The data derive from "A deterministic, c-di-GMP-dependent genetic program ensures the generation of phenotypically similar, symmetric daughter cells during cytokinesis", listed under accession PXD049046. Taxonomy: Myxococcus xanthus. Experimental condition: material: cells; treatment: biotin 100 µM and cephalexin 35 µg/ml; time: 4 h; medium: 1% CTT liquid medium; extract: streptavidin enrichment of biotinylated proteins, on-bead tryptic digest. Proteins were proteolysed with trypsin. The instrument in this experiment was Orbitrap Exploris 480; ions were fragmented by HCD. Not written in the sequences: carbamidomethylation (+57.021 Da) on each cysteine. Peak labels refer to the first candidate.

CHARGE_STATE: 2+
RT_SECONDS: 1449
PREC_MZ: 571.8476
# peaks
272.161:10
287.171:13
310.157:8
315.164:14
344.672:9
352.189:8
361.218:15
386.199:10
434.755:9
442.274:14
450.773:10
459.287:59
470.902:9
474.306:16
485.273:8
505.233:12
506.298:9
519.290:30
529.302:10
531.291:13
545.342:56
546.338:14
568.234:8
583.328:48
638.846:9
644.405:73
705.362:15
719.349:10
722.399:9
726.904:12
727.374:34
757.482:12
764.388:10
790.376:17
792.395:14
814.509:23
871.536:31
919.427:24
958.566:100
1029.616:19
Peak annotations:
361.218: y3+ +SVR
474.306: y4+ +L
545.342: y5+ +A
644.405: y6+ +V
757.482: y7+ +L
814.509: y8+ +G
871.536: y9+ +G
958.566: y10+ +S
1029.616: y11+ +A
272.161: b3+ +LAS
386.199: b5+ +GG
506.298: y11-H2O++
315.164: internal-SGGL
Proposed peptide: LASGGLVALSVR
Confidence: near certain
Molecular formula: C50H91N15O15 | Calculated monoisotopic mass: 1141.6819 Da | Mass error: -1.1 ppm | Backbone bonds with an ion: 9 of 11 | From protein: Methyltransferase domain-containing protein (MXAN_7068, Q1CWP2) | Protein positions: 154-165 | Organism: Myxococcus xanthus | Precursor neutral mass: 1141.681 Da